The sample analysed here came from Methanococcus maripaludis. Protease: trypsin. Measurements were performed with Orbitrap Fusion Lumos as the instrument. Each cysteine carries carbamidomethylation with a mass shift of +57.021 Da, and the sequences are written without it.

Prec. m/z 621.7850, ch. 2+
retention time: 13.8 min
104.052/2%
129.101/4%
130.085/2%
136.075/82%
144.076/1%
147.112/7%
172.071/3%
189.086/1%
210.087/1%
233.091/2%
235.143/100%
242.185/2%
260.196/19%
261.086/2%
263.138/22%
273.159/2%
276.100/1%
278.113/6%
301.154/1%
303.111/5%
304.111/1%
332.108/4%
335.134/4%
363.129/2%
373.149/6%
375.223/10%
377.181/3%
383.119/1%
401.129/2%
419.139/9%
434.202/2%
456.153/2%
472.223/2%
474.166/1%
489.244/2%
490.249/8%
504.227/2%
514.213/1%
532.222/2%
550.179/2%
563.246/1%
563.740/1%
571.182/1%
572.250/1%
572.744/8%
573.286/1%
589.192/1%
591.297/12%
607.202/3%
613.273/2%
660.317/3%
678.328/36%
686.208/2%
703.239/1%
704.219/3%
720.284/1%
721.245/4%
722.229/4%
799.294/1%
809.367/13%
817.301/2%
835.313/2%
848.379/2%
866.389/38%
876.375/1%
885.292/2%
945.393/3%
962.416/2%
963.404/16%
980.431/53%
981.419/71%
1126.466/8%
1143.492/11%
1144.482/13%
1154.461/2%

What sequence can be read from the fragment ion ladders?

Precursor m/z = 621.7850, charge = 2+, neutral mass = 1241.555 Da.

y series | from C-terminus | start H2O + H+ (19.018):
y1 147.112: +128.094 = K
y2 260.196: +113.084 = L/I
y3 375.223: +115.027 = D
y4 490.249: +115.026 = D
y5 591.297: +101.048 = T
y6 678.328: +87.031 = S
y7 809.367: +131.039 = M
y8 866.389: +57.022 = G
y9 980.431: +114.042 = N
y10 1143.492: +163.061 = Y
MH+ minus the last y ion: 99.07 = V

Starting from a proton (1.007), the b series reads from the N-terminus:
b2 263.138: +262.131 = possibly V + Y
b3 377.181: +114.043 = N
b4 434.202: +57.021 = G

Match = VYNGMSTDDLK, mass (calc.) = 1241.560 Da. Note that the steps do not separate L from I.

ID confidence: almost certain, 99%
Annotated peaks:
- imm M, 104.052
- y1-18, 129.101
- y1-17, 130.085
- imm Y, 136.075
- int(NG-28), 144.076
- y1, 147.112
- int(NG), 172.071
- int(ST), 189.086
- a2, 235.143
- y2-18, 242.185
- y2, 260.196
- b2, 263.138
- int(GMS), 276.100
- int(YN), 278.113
- int(NGM), 303.111
- int(STD), 304.111
- int(TDD), 332.108
- int(YNG), 335.134
- y3, 375.223
- b3, 377.181
- int(STDD), 419.139
- b4, 434.202
- y4, 490.249
- y10-18(2+), 563.246
- y10-17(2+), 563.740
- y10(2+), 572.250
- y5-18, 573.286
- y5, 591.297
- prec-17(2+), 613.273
- y6-18, 660.317
- y6, 678.328
- y7, 809.367
- y8-18, 848.379
- y8, 866.389
- y9-18, 962.416
- y9-17, 963.404
- y9, 980.431
- y10-17, 1126.466
- y10, 1143.492